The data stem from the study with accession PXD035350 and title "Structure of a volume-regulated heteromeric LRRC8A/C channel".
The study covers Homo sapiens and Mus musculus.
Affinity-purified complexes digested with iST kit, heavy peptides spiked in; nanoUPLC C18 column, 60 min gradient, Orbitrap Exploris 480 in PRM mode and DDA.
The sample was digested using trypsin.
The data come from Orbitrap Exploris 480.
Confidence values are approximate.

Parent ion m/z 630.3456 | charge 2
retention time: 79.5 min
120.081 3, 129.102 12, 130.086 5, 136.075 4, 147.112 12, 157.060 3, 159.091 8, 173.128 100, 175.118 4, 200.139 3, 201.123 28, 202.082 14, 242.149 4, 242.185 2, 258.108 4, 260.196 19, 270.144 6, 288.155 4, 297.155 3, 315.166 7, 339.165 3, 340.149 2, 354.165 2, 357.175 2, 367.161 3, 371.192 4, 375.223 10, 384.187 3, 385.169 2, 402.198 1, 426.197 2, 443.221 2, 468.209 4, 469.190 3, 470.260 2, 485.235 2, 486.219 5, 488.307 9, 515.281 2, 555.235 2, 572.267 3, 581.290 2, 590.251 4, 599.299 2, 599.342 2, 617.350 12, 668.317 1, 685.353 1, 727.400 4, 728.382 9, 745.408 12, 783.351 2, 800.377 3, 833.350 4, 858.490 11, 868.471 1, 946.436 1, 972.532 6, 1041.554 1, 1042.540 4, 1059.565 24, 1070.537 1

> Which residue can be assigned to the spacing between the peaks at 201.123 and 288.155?
The interval measures 87.032 and matches serine (S), residue mass 87.032.

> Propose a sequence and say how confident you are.
SLSNLQELDLK [confident]

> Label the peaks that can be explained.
[(173.128, "a2"), (201.123, "b2"), (1059.565, "y9"), (260.196, "y2"), (202.082, "SN internal"), (745.408, "y6"), (129.102, "y1-18"), (147.112, "y1"), (617.350, "y5"), (858.490, "y7"), (375.223, "y3"), (728.382, "y6-17"), (488.307, "y4"), (315.166, "LSN internal"), (972.532, "y8"), (270.144, "b3-18"), (130.086, "y1-17"), (486.219, "QELD internal"), (727.400, "y6-18"), (1042.540, "y9-17"), (371.192, "LQE internal"), (242.149, "LQ internal"), (258.108, "QE internal"), (288.155, "b3"), (384.187, "b4-18"), (297.155, "LSN-18 internal"), (515.281, "b5"), (242.185, "y2-18"), (599.342, "y5-18"), (385.169, "b4-17"), (443.221, "SNLQ internal"), (485.235, "NLQE internal"), (402.198, "b4"), (1041.554, "y9-18")]

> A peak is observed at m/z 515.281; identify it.
Peak at m/z 515.281, assigned b5: the first 5 residues (SLSNL), charge 1+.

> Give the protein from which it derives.
Volume-regulated anion channel subunit LRRC8D (LRRC8D, Q7L1W4, Homo sapiens), residues 656 to 666 (shared; other genes: 1).